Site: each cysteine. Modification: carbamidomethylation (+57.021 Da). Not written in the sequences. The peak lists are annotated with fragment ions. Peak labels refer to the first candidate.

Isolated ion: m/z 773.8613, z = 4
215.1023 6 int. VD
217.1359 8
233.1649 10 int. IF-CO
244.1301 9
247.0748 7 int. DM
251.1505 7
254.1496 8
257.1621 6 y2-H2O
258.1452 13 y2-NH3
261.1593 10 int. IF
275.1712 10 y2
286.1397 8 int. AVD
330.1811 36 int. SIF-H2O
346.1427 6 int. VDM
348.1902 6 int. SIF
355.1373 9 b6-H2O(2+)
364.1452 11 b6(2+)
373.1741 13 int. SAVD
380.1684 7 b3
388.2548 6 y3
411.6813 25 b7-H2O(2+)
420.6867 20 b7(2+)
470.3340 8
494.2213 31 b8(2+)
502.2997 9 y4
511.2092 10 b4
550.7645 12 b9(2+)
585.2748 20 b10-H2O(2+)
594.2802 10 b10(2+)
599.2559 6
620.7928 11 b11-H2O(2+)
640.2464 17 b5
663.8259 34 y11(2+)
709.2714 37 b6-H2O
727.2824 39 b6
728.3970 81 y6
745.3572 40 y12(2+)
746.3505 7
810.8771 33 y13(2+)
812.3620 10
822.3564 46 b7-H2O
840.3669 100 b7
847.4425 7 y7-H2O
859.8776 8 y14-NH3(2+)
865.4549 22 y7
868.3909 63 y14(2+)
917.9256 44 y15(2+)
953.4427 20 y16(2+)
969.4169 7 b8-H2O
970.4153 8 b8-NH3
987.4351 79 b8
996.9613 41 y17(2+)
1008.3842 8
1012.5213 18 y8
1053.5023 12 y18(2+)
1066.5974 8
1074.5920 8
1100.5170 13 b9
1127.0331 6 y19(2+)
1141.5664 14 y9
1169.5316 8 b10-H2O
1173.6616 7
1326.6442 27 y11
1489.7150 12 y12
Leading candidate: HNQMESIFLSAVDMYGQEFHPENLQK - 99%
Chemical formula: C136H202N36O43S2
Share of listed intensity explained: 92%
Backbone bonds with an ion: 20 of 25

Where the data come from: Species of origin: Psylliodes chrysocephalus. Experimental condition: material: whole body, adult females (pool of 4). The protein sample was treated with trypsin for digestion. MS2 spectra: HCD, acquired on Q Exactive.